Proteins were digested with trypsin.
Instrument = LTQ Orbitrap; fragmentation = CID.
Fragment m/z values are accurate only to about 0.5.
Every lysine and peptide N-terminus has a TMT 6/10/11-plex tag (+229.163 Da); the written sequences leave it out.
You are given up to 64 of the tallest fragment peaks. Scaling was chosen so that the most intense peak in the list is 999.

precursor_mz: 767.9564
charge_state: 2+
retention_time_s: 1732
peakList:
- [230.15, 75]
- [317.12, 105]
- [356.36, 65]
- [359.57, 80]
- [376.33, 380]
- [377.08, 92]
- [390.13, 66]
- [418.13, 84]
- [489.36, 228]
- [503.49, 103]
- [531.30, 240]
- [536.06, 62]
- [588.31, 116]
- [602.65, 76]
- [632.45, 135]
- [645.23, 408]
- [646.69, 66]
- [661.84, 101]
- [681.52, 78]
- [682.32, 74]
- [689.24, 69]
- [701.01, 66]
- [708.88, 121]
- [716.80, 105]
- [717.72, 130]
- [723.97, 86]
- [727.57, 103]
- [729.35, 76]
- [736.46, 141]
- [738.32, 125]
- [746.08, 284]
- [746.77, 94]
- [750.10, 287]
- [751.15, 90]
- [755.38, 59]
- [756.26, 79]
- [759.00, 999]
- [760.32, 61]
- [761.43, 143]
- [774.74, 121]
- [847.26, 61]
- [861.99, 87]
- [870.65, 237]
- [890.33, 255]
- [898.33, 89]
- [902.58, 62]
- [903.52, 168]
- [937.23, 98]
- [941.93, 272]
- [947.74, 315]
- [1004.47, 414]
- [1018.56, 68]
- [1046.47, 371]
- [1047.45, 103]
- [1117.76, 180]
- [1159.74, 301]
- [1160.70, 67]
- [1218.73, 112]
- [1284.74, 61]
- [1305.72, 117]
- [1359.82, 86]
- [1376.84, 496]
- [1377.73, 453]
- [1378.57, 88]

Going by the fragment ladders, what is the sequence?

The precursor appears at m/z 767.9564 with charge 2+; its neutral mass is 1533.898 Da.

y series, C-terminal end first, starting from the mass of water plus a proton (19.018):
y1 376.33: +357.31 = K(+229.16)
y2 489.36: +113.03 = L/I
y3 588.31: +98.95 = V
y4 645.23: +56.92 = G
y5 774.74: +129.51 = E
y6 903.52: +128.78 = E
y7 1004.47: +100.95 = T
y8 1117.76: +113.29 = L/I
y9 1218.73: +100.97 = T
Delta (MH+ - last y): 316.18 = S with the terminal +229.16

b series, read from the N-terminus, starting from a proton (1.007):
b1 317.12: +316.11 = S with the terminal +229.16
b2 418.13: +101.01 = T
b3 531.30: +113.17 = L/I
b4 632.45: +101.15 = T
b5 761.43: +128.98 = E
b6 890.33: +128.90 = E
b7 947.74: +57.41 = G
b8 1046.47: +98.73 = V
b9 1159.74: +113.27 = L/I
Whole peptide (MH+, less water) minus the last b ion: 357.15 = K(+229.16)

Sequence matched: STLTEEGVIK (theoretical mass 1533.902 Da). The masses do not tell L from I, so that choice is not read from the ladders.

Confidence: 0.99
Peaks accounted for:
317.12: b1
376.33: y1
390.13: a2
418.13: b2
489.36: y2
503.49: a3
531.30: b3
588.31: y3
632.45: b4
645.23: y4
759.00: precursor-H2O++
761.43: b5
774.74: y5
890.33: b6
903.52: y6
947.74: b7
1004.47: y7
1018.56: a8
1046.47: b8
1047.45: b8 isotope
1117.76: y8
1159.74: b9
1160.70: b9 isotope
1218.73: y9